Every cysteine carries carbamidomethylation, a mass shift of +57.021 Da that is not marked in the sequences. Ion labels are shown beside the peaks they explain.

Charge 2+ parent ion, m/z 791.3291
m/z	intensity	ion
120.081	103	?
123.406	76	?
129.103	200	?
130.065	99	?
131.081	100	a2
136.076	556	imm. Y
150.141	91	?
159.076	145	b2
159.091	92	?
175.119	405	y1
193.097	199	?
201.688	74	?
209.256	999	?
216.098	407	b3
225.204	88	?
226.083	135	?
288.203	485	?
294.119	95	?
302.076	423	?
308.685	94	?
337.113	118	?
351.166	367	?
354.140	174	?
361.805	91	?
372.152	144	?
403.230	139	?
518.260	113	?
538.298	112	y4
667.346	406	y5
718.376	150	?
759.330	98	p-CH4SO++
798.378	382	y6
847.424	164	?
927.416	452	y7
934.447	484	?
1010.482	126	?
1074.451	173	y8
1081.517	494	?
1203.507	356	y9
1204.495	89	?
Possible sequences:
  SAGYEM[+15.9949]EMETYVR (0.99)
Mods: oxidation on M6
Chemical formula: C66H100N16O25S2
Calculated monoisotopic mass: 1580.6487 Da
Precursor mass error: -3.2 ppm
Bonds covered: 9 of 12
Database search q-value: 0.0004
Observed mass: 1580.644 Da
Probable second peptide in the scan: ENQQFSESIDDLR, charge 2, m/z 790.86; its peaks: y2 (288.203) | b3 (372.152) | y3 (403.230) | y4 (518.260) | y6 (718.376) | y8 (934.447) | y9 (1081.517)

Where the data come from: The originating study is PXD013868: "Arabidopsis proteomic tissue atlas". organism=Arabidopsis thaliana. Conditions of this sample: strain: Columbia-0; genotype: wild type. Proteins were cut into peptides with trypsin. Instrument: Q Exactive HF; fragmentation: HCD.